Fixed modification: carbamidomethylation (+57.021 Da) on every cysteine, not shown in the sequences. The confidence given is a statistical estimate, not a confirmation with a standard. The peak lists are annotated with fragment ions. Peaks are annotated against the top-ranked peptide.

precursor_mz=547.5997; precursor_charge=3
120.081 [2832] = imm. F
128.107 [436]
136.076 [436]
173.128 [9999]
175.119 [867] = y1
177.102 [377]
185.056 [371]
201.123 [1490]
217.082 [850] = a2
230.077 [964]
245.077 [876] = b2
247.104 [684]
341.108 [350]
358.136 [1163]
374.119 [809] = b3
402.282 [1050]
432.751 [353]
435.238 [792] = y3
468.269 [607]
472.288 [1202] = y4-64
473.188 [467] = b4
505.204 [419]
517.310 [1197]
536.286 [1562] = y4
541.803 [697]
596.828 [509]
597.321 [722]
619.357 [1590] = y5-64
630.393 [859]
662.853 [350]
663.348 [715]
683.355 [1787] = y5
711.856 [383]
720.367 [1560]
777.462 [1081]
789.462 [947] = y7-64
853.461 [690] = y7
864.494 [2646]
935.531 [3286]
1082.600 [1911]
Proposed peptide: DEEVESVGLFTLM[Oxidation]R (confidence 0.99)
PTMs: oxidation on M13
Elemental formula: C70H113N17O26S
Calculated monoisotopic mass: 1639.7763 Da
Bond coverage: 8 of 13
Residues whose order the peaks leave open: D1-E2, E5-V7, G8-L9, L12-M13

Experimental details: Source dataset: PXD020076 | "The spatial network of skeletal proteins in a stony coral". Sample: Stylophora pistillata. Conditions of this sample: material: skeleton (cleaned skeletal powder); treatment: BS3 cross-linking; extract: EDTA-soluble skeletal organic matrix. The sample was digested using trypsin. Measured on Q Exactive HF.